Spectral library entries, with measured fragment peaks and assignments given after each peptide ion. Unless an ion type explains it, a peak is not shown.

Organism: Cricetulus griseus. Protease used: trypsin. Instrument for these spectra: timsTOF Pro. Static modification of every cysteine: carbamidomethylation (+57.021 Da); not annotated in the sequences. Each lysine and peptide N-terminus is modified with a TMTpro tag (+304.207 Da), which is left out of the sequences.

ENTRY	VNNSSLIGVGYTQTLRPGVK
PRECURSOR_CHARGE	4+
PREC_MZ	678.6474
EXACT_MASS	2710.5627
# MZ  I(rel)  Annotation
136.076  1.00  Imm-Y
404.286  0.19  b1
518.325  0.62  b2
632.367  0.12  b3
701.388  0.12  b4-H2O
704.459  0.15  y4
719.407  0.12  b4
733.924  0.15  y10²⁺
762.450  0.26  y11²⁺
788.420  0.55  b5-H2O
806.436  0.58  b5
840.493  0.26  y13²⁺
919.522  0.09  b6
Assignment confidence: confident

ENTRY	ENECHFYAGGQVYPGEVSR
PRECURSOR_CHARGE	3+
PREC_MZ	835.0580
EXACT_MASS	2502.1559
# MZ  I(rel)  Annotation
110.072  0.48  Imm-H
136.075  0.12  Imm-Y
175.122  0.09  y1
434.265  0.02  b1
478.708  0.02  b5-H2O²⁺
627.302  0.03  y6-NH3
644.332  0.16  y6
677.339  0.04  b3
807.398  0.11  y7
837.376  0.21  b4
906.464  0.09  y8
974.435  0.22  b5
1034.525  0.02  y9
1091.558  0.04  y10
1121.498  0.22  b6
1148.571  0.15  y11
1219.610  0.06  y12
1284.558  0.26  b7
1355.604  0.18  b8
1382.685  0.06  y13
1412.613  0.04  b9
1529.750  0.02  y14
1597.702  0.19  b11
1666.803  0.04  y15
1696.798  0.14  b12
1859.844  0.07  b13
2503.167  1.00  precursor
Assignment confidence: confident